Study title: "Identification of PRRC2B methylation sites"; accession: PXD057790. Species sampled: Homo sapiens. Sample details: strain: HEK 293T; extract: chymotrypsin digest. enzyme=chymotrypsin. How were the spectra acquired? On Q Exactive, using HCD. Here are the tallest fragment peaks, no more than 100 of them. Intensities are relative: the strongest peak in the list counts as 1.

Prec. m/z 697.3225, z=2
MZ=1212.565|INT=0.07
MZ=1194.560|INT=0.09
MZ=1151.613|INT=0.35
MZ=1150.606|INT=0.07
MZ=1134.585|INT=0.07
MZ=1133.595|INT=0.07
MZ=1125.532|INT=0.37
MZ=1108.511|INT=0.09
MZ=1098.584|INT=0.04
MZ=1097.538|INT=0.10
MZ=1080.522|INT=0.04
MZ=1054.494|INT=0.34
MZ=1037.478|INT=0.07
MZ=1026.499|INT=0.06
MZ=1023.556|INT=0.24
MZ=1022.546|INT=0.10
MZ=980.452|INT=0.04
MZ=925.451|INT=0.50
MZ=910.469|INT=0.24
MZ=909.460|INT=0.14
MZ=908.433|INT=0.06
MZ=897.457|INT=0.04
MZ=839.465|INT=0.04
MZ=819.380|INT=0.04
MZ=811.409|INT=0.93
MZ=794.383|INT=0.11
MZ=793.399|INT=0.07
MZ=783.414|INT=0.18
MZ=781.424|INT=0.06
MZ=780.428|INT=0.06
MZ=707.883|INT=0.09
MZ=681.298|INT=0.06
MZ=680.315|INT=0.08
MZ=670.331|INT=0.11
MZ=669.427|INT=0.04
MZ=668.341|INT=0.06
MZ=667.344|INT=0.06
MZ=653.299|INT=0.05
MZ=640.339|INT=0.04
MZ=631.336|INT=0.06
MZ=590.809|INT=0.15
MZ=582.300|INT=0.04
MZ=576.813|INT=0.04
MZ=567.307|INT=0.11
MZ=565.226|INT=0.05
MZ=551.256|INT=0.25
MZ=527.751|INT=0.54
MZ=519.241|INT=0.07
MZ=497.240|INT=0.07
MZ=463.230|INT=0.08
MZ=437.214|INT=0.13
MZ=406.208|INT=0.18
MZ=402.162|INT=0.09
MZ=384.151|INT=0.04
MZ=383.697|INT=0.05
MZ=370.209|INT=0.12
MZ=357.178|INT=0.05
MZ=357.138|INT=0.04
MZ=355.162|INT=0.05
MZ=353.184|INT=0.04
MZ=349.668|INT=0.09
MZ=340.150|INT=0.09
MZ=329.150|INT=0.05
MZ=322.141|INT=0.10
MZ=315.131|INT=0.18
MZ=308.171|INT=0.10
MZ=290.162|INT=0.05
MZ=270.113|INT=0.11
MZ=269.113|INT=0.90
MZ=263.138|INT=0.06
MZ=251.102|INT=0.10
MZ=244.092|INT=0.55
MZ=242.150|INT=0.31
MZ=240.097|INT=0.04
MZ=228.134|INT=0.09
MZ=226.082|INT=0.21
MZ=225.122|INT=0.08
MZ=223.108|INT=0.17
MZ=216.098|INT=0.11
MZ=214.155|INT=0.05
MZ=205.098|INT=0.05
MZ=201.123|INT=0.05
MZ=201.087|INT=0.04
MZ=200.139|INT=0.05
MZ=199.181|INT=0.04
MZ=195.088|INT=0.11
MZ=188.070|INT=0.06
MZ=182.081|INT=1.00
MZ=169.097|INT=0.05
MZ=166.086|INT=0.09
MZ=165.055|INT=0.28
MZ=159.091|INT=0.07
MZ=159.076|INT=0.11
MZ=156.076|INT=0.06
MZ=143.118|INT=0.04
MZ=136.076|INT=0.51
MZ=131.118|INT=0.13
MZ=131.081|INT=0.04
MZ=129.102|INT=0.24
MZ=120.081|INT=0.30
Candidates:
* HGIENFINEASY (prob. 99%)
Elemental formula: C62H88N16O21 | Backbone bonds with an ion: 10 of 11
Annotated peaks: immonium F 120.08, AS-28 internal 131.08, immonium Y 136.08, AS internal 159.08, y1 182.08, b2 195.09, IN-28 internal 200.14, EA internal 201.09, EN-28 internal 216.10, EN-18 internal 226.08, IN internal 228.13, EN internal 244.09, y2-18 251.10, y2 269.11, b3-18 290.16, b3 308.17, NEA internal 315.13, y3-18 322.14, y3 340.15, b6^2+ 349.67, IEN internal 357.18, NEAS internal 402.16, b7^2+ 406.21, b4 437.21, b8^2+ 463.23, b9-17^2+ 519.24, b9^2+ 527.75, b5 551.26, y5-18 565.23, b6-18 680.32, b6-17 681.30, a7 783.41, b7-18 793.40, b7-17 794.38, b7 811.41, a8 897.46, b8-17 908.43, b8 925.45, a9 1026.50, b9 1054.49, a10 1097.54, b10-17 1108.51, b10 1125.53, b11-18 1194.56, b11 1212.57